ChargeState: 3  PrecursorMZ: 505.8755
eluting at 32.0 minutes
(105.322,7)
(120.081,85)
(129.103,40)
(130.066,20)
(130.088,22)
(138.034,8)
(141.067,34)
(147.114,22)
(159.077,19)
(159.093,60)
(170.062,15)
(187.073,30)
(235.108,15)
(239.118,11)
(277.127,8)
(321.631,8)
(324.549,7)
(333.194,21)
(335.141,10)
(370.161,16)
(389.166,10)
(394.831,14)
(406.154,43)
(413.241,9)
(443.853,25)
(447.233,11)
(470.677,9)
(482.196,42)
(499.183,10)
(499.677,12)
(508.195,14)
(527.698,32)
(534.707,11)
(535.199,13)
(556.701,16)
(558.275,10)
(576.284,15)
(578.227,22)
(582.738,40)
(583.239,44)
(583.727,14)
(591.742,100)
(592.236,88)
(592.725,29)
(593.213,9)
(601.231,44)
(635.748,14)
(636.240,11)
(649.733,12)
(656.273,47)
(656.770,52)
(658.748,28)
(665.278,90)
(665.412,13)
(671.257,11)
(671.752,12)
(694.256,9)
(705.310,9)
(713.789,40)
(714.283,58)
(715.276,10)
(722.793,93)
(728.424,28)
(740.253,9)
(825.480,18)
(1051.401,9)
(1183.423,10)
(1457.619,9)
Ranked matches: {"ADFPNLDEENWK plus a calcium ion in place of two protons (+37.947 Da), site not determined": "90%"}
Neutral mass: 1514.605 Da
What each peak is: immonium F at 120.081 | y1-H2O+ at 129.103 | y1-NH3+ at 130.088 | y1+ at 147.114 | a2+ at 159.077 | immonium W at 159.093 | b2+ at 187.073 | y2+ at 333.194 | y9+++ at 394.831 | y10+++ at 443.853 | y3+ at 447.233 | y11+++ at 482.196 | y8-NH3++ at 534.707 | y4-H2O+ at 558.275 | y4+ at 576.284 | y9-H2O++ at 582.738 | y9-H2O++ isotope at 583.239 | y9++ at 591.742 | y10-H2O++ at 656.273 | y10-NH3++ at 656.770 | y10++ at 665.278 | y11-H2O++ at 713.789 | y11-NH3++ at 714.283 | y11++ at 722.793 | b10+ at 1183.423

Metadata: Sample origin: Desulfofundulus sp. TPOSR. The sample: strain: TPOSR (DSM 110707); genome: GCF_011393055.1; material: cells; treatment: lactate (20 mM) as electron donor; time: mid-exponential phase. Proteolysis: trypsin. Mass spectrometer: Orbitrap Exploris 480. Fragmentation method: HCD.